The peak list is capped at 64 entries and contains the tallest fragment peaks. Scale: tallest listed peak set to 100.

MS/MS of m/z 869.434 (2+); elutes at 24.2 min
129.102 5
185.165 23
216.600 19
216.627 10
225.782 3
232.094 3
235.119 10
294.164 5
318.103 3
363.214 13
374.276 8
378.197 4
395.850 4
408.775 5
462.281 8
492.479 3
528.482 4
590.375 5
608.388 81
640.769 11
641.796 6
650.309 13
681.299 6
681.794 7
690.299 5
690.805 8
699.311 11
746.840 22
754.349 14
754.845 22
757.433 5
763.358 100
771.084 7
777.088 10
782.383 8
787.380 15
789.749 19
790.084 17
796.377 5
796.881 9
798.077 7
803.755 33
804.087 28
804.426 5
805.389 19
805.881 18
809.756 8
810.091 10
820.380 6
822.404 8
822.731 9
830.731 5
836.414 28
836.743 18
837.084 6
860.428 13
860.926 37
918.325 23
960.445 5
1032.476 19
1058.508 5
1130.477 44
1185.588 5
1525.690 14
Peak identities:
y3 374.276
y5 608.388
y8 960.445
y11 1185.588
y12 2+ 650.309
y14 1525.690
y14 2+ 763.358
b11 1130.477
b14 2+ 746.840
b15 2+ 796.377
y1-H2O 129.102
y12-NH3 2+ 641.796
y14-H2O 2+ 754.349
y14-NH3 2+ 754.845
b15-H2O 2+ 787.380
a2 185.165
parent-H2O 2+ 860.428
parent-NH3 2+ 860.926
PH internal 235.119
PHK internal 363.214
PHKV internal 462.281
b15 2+ M+1 796.881
First choice: VIPENGPAAQDPHKVK with a calcium ion in place of two protons (+37.947 Da) (unlocalised)
Conf.: 90%
Runners-up: none close
Taxon: Mus musculus
Measured neutral mass: 1736.853 Da

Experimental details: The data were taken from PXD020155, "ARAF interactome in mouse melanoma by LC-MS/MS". Source organism: Mus musculus. Recorded for this sample: strain: NRAS-mutated mouse melanoma cells; material: cultured melanoma cells; medium: HAM F-12 with 10% fetal bovine serum; extract: anti-ARAF immunoprecipitation, on-bead tryptic digest. The proteins were cleaved with trypsin. Fragmentation: HCD; instrument: Q Exactive HF-X.